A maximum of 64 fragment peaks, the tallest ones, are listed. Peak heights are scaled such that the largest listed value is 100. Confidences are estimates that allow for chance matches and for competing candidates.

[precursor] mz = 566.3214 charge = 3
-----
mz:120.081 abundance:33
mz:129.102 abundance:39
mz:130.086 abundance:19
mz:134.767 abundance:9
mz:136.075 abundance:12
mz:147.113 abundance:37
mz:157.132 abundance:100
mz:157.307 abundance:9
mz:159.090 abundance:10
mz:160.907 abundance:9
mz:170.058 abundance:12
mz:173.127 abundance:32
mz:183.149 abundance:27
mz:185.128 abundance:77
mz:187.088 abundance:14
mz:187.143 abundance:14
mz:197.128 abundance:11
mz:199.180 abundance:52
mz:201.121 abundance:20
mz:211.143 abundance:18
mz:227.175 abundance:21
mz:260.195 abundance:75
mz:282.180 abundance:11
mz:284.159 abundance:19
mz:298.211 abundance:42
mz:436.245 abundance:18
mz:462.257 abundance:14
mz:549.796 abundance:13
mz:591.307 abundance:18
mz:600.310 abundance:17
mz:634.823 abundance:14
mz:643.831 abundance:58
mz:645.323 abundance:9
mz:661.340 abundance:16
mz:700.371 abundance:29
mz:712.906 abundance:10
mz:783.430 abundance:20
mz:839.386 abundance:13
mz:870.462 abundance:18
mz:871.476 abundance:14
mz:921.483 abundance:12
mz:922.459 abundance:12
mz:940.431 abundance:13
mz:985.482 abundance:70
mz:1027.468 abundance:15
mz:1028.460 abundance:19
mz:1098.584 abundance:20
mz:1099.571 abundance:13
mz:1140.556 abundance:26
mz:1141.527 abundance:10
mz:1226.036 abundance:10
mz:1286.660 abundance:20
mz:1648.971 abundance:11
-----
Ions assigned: 157.132 (a2), 185.128 (b2), 260.195 (y2), 985.482 (y9), 643.831 (y12^2), 199.180 (IL-CO internal), 298.211 (b3), 129.102 (y1-H2O), 147.113 (y1), 173.127 (LS-CO internal), 700.371 (y13^2), 227.175 (IL internal), 1098.584 (y10), 1286.660 (y12), 783.430 (y7), 201.121 (LS internal), 130.086 (y1-NH3), 591.307 (y11-H2O^2), 870.462 (y8), 600.310 (y11^2), 634.823 (y12-H2O^2), 462.257 (y4), 549.796 (y10^2)
What it could be: {"LAILSTIDSAHISDIK": "99%"}
PTMs: none
Chemical formula: C75H129N19O25
Matched intensity: 66%
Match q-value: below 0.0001
Species: Caenorhabditis elegans
Observed mass: 1695.942 Da
Residues the ladder does not order: L1-A2, A10-I12, S13-D14

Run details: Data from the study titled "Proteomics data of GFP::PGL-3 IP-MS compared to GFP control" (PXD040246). Source organism: Caenorhabditis elegans. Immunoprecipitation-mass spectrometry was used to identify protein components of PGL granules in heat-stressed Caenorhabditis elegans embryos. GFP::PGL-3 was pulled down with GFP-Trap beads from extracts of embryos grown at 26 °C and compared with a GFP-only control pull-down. Experimental condition: material: embryos; treatment: heat stress (26 °C); extract: GFP-Trap immunoprecipitation. Cleavage enzyme: trypsin. The instrument in this experiment was Orbitrap Exploris 480; ions were fragmented by HCD.